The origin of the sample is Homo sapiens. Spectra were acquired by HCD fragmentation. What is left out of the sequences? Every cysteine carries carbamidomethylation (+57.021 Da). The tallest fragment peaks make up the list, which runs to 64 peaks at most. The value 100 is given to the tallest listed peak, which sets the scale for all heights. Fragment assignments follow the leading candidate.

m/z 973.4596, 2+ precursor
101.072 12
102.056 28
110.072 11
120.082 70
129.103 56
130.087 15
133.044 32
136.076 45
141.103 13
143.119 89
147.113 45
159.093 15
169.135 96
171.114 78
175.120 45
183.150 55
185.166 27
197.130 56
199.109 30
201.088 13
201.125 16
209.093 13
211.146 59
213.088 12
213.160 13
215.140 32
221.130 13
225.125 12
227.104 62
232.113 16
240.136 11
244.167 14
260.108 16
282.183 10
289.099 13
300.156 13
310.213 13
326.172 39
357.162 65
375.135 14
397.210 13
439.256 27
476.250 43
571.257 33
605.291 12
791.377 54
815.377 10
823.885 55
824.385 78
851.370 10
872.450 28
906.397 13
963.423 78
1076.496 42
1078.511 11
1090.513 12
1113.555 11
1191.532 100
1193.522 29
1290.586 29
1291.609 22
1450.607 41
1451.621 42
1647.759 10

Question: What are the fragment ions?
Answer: 175.12 y1 +R | 476.25 y4 +ATE | 605.29 y5 +E | 791.38 y6 +W | 906.40 y7 +D | 963.42 y8 +G | 1076.50 y9 +L | 1191.53 y10 +D | 1290.59 y11 +V | 823.89 y14^2 +PVC | 171.11 b2 +GI | 300.16 b3 +E | 397.21 b4 +P | 815.38 y14-NH3^2 | 143.12 a2 | 326.17 int(EPV) | 357.16 int(PVC) | 375.14 int(CVD) | 439.26 int(IEPV) | 571.26 int(PVCVD) | 102.06 Imm-E | 133.04 Imm-C(cam) | 159.09 Imm-W | 824.39 y14^2 13C

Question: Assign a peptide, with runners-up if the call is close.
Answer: GIEPVCVDLGDWEATER
Estimated confidence: 99%

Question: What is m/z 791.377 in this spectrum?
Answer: For m/z 791.377, the assignment is y6: the last 6 residues (WEATER), charge 1+.